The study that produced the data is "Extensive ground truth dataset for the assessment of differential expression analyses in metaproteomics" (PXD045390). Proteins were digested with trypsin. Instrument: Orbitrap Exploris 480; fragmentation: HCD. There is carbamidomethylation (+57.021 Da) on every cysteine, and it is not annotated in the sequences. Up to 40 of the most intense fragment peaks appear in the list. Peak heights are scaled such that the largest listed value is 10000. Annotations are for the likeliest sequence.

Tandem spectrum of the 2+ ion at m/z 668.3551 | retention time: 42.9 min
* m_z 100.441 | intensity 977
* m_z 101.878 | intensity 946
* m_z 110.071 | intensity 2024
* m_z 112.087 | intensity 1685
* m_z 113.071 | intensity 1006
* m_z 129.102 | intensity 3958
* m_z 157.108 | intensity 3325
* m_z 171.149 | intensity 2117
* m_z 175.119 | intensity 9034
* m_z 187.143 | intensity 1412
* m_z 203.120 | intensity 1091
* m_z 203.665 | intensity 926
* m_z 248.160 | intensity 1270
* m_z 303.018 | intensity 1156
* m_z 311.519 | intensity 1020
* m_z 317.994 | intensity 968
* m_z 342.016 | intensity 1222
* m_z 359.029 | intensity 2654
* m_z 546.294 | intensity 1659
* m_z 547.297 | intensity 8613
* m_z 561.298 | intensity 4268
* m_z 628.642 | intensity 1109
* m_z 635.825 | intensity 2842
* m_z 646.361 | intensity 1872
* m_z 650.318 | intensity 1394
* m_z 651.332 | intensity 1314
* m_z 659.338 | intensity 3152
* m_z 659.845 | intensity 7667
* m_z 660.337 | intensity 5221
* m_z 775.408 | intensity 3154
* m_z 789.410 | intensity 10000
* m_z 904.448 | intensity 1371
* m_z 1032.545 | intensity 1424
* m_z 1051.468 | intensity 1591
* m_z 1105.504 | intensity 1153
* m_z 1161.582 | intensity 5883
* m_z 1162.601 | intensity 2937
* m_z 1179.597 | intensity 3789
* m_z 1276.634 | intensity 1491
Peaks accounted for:
imm(R-NH3)	112.09
y1-H2O	157.11
y1	175.12
b4	547.30
y5	561.30
b5	646.36
parent-NH3^2	659.85
b6	775.41
y7	789.41
b9	1032.55
b10	1161.58
y10	1179.60
Top candidate: RKFDVEGTVER (0.99)
Molecular formula: C57H94N18O19
Monoisotopic mass: 1334.6943 Da
Cleavages seen: 6 of 10
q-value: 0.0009
Observed mass: 1334.696 Da
Stretches of unproven order: K2-D4, G7-V9